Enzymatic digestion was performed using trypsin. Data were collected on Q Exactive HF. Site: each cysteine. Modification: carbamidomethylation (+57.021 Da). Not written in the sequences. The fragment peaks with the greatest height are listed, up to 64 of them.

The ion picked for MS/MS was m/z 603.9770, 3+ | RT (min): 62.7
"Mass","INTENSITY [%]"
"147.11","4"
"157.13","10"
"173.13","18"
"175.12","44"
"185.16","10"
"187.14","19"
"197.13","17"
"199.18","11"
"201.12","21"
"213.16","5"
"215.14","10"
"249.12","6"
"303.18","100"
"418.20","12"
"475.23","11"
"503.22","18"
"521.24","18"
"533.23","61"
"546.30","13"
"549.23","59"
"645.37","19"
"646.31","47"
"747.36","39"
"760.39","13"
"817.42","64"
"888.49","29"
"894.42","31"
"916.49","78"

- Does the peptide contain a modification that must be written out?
  Yes, it has deamidation on N12.

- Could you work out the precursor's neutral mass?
  1808.909 Da, found by subtracting 1.00728 from the m/z and multiplying the difference by 3.

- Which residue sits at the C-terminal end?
  Arginine, R.

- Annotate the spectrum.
  175.12  y(1)
303.18  y(2)
418.20  y(3)
533.23  y(4)
646.31  y(5)
747.36  y(6)
894.42  y(7)
546.30  b(4)
645.37  b(5)
760.39  b(6)
817.42  b(7)
916.49  b(8)
888.49  a(8)
185.16  internal IV-28
187.14  internal TL-28
197.13  internal TL-18
213.16  internal IV
215.14  internal TL
249.12  internal FT

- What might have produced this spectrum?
  RFEIVDGVFTLN(+0.98)DQR
Assignment confidence: 99%